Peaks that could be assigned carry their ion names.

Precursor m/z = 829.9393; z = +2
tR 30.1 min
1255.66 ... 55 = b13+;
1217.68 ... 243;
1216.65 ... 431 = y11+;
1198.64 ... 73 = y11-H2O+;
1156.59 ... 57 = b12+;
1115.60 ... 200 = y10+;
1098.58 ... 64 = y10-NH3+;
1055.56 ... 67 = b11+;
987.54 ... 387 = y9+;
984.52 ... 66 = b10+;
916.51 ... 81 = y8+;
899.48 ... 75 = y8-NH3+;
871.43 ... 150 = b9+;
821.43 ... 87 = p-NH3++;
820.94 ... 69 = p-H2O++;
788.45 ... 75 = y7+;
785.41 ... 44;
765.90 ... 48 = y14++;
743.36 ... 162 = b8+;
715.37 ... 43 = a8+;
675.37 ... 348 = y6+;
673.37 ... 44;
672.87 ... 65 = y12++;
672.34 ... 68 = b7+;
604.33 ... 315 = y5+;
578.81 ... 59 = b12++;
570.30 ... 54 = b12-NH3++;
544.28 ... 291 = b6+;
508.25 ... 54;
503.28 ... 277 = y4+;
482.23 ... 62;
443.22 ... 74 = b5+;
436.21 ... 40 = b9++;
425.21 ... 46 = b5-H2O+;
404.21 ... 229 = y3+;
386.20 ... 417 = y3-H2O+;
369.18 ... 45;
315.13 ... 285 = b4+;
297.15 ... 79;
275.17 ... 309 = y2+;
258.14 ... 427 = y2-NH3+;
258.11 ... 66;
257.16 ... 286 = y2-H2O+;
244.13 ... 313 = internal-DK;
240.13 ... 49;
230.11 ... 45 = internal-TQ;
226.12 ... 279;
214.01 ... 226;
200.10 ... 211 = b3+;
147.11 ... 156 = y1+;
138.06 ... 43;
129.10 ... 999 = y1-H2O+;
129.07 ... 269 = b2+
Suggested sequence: GAADKTQAQIATVEQK - 0.99
Precursor mass error: +0.3 ppm | Intensity explained: 86% | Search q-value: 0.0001 | Measured neutral mass: 1657.864 Da | Residues whose order the peaks leave open: G1-A2

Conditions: The sample was prepared from Dreissena polymorpha. Enzyme used for proteolysis: trypsin. The experiment used Q Exactive HF as its mass spectrometer.